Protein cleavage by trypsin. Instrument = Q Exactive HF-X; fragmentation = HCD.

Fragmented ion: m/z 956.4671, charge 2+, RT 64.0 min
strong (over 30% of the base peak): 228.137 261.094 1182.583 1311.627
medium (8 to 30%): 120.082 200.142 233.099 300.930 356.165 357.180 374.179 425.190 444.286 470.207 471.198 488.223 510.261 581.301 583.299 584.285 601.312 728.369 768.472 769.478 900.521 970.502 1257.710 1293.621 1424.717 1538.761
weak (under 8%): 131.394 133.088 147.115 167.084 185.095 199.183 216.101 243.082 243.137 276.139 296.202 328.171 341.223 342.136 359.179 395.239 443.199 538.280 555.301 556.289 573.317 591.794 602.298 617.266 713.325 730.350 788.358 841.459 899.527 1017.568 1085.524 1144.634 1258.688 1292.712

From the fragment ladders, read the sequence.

The precursor ion at m/z 956.4671 carries charge 2+, so its neutral mass is 1910.920 Da.

y ladder from the C-terminus, baseline water + proton = 19.018:
y1 147.115: +128.097 = K
y3 395.239: +248.124 = maybe F + T; order not shown
y4 510.261: +115.022 = D
y5 581.301: +71.040 = A
y6 728.369: +147.068 = F
y7 841.459: +113.090 = L/I
y8 970.502: +129.043 = E
y9 1085.524: +115.022 = D
y10 1182.583: +97.059 = P
y11 1311.627: +129.044 = E
y12 1424.717: +113.090 = L/I
y13 1538.761: +114.044 = N
MH+ minus the last y ion: 373.17 = a gap of unknown composition

The b-ion series, read from the N-terminus, with a start of 1.007 (one proton):
b2 261.094: +260.087 = maybe E + M; order not shown
b3 374.179: +113.085 = L/I
b4 488.223: +114.044 = N
b5 601.312: +113.089 = L/I
b6 730.350: +129.038 = E

From these steps alone: <gap 260.087>LNLEPDELFAD<gap 248.124>K. L = Leu or Ile.

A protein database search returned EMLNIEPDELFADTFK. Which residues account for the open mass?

260.087: EM, 260.083 by calculation
248.124: TF, 248.116 by calculation
Peptide mass: 1910.897 Da (calculated).

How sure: secure
Fragment matches: 1182.583: y10, 1311.627: y11, 228.137: internal-LN, 261.094: b2, 488.223: b4, 233.099: a2, 583.299: b5-H2O, 1293.621: y11-H2O, 1424.717: y12, 200.142: internal-LN-CO, 601.312: b5, 356.165: b3-H2O, 470.207: b4-H2O, 581.301: y5, 357.180: internal-NIE, 1538.761: y13, 120.082: immonium F, 471.198: b4-NH3, 728.369: y6, 374.179: b3, 970.502: y8, 510.261: y4, 584.285: b5-NH3, 341.223: internal-LNI, 841.459: y7, 359.179: internal-MLN, 395.239: y3, 573.317: a5, 713.325: b6-NH3, 243.082: b2-H2O, 243.137: internal-IE, 1085.524: y9, 591.794: y10²⁺, 147.115: y1, 730.350: b6, 342.136: internal-EPD